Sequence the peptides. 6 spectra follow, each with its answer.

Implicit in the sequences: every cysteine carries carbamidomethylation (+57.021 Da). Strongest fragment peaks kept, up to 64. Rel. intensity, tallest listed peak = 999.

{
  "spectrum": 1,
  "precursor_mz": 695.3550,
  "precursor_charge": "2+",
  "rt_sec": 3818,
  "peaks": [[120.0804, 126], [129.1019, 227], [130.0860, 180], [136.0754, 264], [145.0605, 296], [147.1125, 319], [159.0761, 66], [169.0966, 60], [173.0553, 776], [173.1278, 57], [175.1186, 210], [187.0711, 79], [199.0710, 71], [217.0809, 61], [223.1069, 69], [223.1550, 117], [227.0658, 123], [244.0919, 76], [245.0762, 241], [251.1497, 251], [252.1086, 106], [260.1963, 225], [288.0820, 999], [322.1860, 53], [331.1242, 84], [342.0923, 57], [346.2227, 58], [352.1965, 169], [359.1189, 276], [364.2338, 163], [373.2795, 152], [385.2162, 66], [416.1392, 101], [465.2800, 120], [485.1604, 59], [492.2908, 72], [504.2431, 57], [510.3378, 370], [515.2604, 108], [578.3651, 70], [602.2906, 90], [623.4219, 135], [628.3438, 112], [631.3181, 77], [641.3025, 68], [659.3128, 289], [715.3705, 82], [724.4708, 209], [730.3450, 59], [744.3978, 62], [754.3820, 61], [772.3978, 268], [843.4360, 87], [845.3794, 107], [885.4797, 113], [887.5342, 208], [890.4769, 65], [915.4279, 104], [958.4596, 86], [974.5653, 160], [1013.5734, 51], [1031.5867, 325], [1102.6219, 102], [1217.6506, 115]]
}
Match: (carb)-EDAGSYTLHIIK - 99%
PTMs: carbamylation on the N-terminus
Chemical formula: C61H96N16O21
Share of listed intensity explained: 67%
Bonds covered: 11 of 11
Order taken from the database: none
Fragment annotation: {"b2": 288.0820, "b1": 173.0553, "y4": 510.3378, "y9": 1031.5867, "y1": 147.1125, "a1": 145.0605, "b3": 359.1189, "imm(Y)": 136.0754, "internal LH": 251.1497, "y1-H2O": 129.1019, "y2": 260.1963, "y6": 724.4708, "y7": 887.5342, "y1-NH3": 130.0860, "internal TLH": 352.1965, "internal LHI": 364.2338, "y8": 974.5653, "y3": 373.2795, "y5": 623.4219, "internal TLHI": 465.2800, "internal LH-CO": 223.1550, "y11": 1217.6506, "internal YTLH": 515.2604, "y10": 1102.6219, "b4": 416.1392, "a3": 331.1242, "internal DA": 187.0711, "internal DAG": 244.0919, "internal DA-CO": 159.0761, "b5-H2O": 485.1604, "y9-H2O": 1013.5734}

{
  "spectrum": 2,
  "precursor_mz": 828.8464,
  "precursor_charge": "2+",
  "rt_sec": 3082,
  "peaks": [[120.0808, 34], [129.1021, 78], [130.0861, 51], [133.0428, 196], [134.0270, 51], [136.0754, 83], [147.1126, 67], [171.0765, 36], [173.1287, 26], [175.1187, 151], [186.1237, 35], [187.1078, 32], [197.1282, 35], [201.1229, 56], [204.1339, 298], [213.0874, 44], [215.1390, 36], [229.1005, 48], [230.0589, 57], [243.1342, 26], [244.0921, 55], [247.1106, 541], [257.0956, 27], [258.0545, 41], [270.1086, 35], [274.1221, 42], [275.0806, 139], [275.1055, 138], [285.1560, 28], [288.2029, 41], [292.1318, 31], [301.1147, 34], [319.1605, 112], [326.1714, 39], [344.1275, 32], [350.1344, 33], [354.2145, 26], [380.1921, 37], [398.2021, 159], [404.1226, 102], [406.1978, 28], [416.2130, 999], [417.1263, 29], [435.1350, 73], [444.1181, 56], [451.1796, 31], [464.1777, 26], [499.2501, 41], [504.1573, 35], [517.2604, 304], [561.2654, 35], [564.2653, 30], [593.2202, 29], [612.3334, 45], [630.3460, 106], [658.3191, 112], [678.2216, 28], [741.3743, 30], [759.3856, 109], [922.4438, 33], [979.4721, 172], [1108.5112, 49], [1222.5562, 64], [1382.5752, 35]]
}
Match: CLCN(deam)EGYELTPDGK - 95%
PTMs: deamidation on N4
Chemical formula: C68H105N17O27S2
Share of listed intensity explained: 59%
Bonds covered: 11 of 13
Order taken from the database: C1-L2, C3-N4
Fragment annotation: {"y4": 416.2130, "y5": 517.2604, "y2": 204.1339, "a1": 133.0428, "y9": 979.4721, "y4-H2O": 398.2021, "y3": 319.1605, "y7": 759.3856, "y6": 630.3460, "imm(Y)": 136.0754, "y1-H2O": 129.1021, "y1": 147.1126, "y1-NH3": 130.0861, "y10": 1108.5112, "y6-H2O": 612.3334, "internal PD": 213.0874, "b2": 274.1221, "y5-H2O": 499.2501, "internal LT": 215.1390, "internal PDG": 270.1086, "y2-H2O": 186.1237, "internal LT-H2O": 197.1282, "internal EGY": 350.1344, "y8": 922.4438, "y2-NH3": 187.1078, "y7-H2O": 741.3743, "b5": 678.2216, "internal YEL": 406.1978, "internal EL": 243.1342}

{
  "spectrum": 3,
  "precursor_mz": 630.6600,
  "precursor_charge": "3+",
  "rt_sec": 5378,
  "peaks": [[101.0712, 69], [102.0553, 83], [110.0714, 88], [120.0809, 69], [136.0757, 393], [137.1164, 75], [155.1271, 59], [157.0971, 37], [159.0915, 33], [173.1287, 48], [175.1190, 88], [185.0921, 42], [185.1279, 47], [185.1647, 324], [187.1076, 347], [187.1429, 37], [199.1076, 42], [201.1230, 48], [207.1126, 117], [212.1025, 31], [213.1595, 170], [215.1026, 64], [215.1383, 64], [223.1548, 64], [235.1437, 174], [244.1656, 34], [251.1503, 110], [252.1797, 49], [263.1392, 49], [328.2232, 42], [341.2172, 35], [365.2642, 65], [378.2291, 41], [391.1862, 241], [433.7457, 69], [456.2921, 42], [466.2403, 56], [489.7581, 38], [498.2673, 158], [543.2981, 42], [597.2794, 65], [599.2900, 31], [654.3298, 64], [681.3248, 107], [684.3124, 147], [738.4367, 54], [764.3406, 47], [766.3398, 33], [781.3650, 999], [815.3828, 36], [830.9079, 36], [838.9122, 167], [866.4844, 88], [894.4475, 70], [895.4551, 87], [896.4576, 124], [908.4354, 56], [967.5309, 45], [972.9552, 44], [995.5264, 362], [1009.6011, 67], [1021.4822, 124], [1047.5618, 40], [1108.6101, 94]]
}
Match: VLSRPNAQELPSMYQR at M+1 - 90%
PTMs: none
Chemical formula: C81H133N25O25S
Share of listed intensity explained: 62%
Bonds covered: 10 of 15
Order taken from the database: S3-R4, P5-Q8, Y14-Q15
Fragment annotation: {"y6": 781.3650, "imm(Y)": 136.0757, "b9": 995.5264, "a2": 185.1647, "y6++": 391.1862, "b2": 213.1595, "y14++": 838.9122, "b9++": 498.2673, "y5": 684.3124, "b10": 1108.6101, "b8": 866.4844, "y1": 175.1190, "y15++": 895.4551, "imm(E)": 102.0553, "y7": 894.4475, "imm(Q)": 101.0712, "b8++": 433.7457, "y4": 597.2794, "y3": 466.2403, "internal LS-CO": 173.1287, "internal LS": 201.1230, "y6-NH3": 764.3406, "a9": 967.5309, "internal PS": 185.0921, "b4": 456.2921, "b9-NH3++": 489.7581, "internal PS-CO": 157.0971, "internal PN": 212.1025}

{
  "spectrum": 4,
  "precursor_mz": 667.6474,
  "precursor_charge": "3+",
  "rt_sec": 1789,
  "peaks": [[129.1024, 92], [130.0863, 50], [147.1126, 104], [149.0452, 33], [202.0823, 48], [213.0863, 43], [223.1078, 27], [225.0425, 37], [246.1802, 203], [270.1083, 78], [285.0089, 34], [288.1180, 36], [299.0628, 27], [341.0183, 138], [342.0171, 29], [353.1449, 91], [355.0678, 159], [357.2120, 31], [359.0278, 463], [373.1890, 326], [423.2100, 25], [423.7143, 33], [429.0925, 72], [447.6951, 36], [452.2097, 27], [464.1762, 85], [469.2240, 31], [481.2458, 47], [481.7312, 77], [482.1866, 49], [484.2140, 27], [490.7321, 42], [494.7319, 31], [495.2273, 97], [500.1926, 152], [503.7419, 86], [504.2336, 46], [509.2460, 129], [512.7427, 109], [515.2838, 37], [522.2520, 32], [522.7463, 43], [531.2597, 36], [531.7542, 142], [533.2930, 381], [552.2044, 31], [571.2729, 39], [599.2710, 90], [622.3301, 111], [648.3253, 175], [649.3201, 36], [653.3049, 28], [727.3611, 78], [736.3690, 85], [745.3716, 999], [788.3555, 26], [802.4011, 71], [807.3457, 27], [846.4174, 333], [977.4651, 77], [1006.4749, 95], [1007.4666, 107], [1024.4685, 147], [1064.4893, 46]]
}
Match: LGNSHINSNSMTPN(deam)GTEVK - 99%
PTMs: deamidation on N14
Chemical formula: C81H133N25O32S
Share of listed intensity explained: 61%
Bonds covered: 11 of 18
Order taken from the database: L1-H5, S8-N9, G15-E17
Fragment annotation: {"y7": 745.3716, "y5": 533.2930, "y8": 846.4174, "y7++": 373.1890, "y2": 246.1802, "y6": 648.3253, "b10": 1024.4685, "b5": 509.2460, "b6": 622.3301, "b10++": 512.7427, "y1": 147.1126, "b10-H2O": 1006.4749, "y1-H2O": 129.1024, "b10-H2O++": 503.7419, "b7": 736.3690, "y7-H2O": 727.3611, "internal PN(deam)G": 270.1083, "y9": 977.4651, "y1-NH3": 130.0863, "internal NS": 202.0823, "b10-NH3++": 504.2336, "y10": 1064.4893, "internal PN(deam)": 213.0863, "y5-H2O": 515.2838, "internal GTE": 288.1180, "y8++": 423.7143, "b9++": 469.2240, "y3-H2O": 357.2120}

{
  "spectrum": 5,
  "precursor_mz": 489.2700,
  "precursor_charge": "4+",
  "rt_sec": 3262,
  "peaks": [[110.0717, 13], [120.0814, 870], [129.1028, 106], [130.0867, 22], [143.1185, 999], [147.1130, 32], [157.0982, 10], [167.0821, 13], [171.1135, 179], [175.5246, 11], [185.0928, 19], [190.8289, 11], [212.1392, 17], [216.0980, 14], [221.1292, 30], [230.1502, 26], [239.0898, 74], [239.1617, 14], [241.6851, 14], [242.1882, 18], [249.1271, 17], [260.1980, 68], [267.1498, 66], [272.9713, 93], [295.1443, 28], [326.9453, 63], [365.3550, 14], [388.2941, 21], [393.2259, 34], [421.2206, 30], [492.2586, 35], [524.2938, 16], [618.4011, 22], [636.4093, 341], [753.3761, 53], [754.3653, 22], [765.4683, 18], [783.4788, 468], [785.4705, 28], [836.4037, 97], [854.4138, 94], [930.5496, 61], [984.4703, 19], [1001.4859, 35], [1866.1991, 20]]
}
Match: GLPSVHAFNTFFFTKLK - 90%
PTMs: none
Chemical formula: C96H140N22O22
Share of listed intensity explained: 82%
Bonds covered: 7 of 16
Order taken from the database: G1-L2, P3-T10, F13-T14
Fragment annotation: {"a2": 143.1185, "imm(F)": 120.0814, "y6": 783.4788, "y5": 636.4093, "b2": 171.1135, "y1-H2O": 129.1028, "y2": 260.1980, "internal FF-CO": 267.1498, "y7": 930.5496, "internal PSVHA": 492.2586, "y1": 147.1130, "internal PSVH": 421.2206, "internal FF": 295.1443, "internal TK": 230.1502, "y1-NH3": 130.0867, "y5-H2O": 618.4011, "y3": 388.2941, "internal PS": 185.0928, "y6-H2O": 765.4683, "y2-H2O": 242.1882, "internal TK-H2O": 212.1392, "internal NT": 216.0980, "internal PS-H2O": 167.0821, "imm(H)": 110.0717, "internal PS-CO": 157.0982}

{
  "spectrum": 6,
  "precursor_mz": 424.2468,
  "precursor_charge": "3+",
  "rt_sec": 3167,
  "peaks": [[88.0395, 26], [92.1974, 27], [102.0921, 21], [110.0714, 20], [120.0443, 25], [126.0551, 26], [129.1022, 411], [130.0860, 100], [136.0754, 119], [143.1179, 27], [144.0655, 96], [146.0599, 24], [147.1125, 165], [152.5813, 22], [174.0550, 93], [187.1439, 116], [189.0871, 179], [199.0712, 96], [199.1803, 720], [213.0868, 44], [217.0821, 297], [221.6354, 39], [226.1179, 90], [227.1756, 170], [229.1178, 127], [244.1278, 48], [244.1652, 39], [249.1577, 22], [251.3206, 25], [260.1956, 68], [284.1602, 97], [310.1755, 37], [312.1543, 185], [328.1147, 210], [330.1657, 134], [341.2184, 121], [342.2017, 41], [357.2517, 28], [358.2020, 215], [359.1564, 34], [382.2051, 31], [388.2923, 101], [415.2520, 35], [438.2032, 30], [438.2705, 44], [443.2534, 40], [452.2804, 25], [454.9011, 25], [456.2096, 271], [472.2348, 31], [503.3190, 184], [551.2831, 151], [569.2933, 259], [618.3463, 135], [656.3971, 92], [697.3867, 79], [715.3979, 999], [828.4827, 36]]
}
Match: LIDTIPDDKLK - 99%
PTMs: none
Chemical formula: C57H99N13O19
Share of listed intensity explained: 78%
Bonds covered: 9 of 10
Order taken from the database: none
Fragment annotation: {"y6": 715.3979, "a2": 199.1803, "y1-H2O": 129.1022, "internal DT": 217.0821, "internal PDDK": 456.2096, "internal PDDKL": 569.2933, "y6++": 358.2020, "internal PDD": 328.1147, "internal IDT-H2O": 312.1543, "y4": 503.3190, "internal DT-CO": 189.0871, "b2": 227.1756, "y1": 147.1125, "y5": 618.3463, "internal IDT": 330.1657, "internal ID": 229.1178, "y3": 388.2923, "y1-NH3": 130.0860, "internal DT-H2O": 199.0712, "y6-H2O": 697.3867, "y2": 260.1956, "internal DK": 244.1278, "internal PD": 213.0868, "b3": 342.2017, "b4": 443.2534, "y7": 828.4827, "a4": 415.2520, "internal DDK": 359.1564, "imm(D)": 88.0395}

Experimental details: Sample source (organism): Homo sapiens. Proteins were subjected to digestion with trypsin. Fragmentation used: HCD.